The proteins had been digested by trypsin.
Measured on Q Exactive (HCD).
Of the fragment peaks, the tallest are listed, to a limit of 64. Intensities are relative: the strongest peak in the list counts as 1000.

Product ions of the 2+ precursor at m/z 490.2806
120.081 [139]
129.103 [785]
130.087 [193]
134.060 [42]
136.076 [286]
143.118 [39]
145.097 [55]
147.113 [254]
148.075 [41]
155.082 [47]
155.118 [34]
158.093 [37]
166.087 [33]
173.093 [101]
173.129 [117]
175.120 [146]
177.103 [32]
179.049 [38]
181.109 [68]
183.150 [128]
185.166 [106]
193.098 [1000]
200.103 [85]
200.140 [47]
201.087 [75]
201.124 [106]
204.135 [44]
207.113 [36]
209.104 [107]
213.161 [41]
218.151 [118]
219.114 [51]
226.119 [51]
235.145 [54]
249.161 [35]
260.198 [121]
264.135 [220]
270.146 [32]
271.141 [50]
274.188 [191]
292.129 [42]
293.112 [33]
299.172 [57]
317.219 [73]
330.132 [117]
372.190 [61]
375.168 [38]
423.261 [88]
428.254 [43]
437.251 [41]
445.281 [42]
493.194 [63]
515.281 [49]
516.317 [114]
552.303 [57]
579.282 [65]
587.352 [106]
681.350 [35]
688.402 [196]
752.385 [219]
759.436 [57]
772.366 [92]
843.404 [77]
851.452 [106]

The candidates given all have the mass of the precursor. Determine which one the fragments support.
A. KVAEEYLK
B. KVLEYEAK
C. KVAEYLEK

A
The number of matched b and y ions is 8 for A, 4 for B and 6 for C.

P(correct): 90%
Peak identities: y1 +K (147.113), y2 +L (260.198), y3 +Y (423.261), y4 +E (552.303), y5 +E (681.350), y6 +A (752.385), y7 +V (851.452), b4 (428.254), y1-H2O (129.103), y1-NH3 (130.087), b5-H2O++ (270.146), AEE internal (330.132), AEEY internal (493.194), Imm-Y (136.076)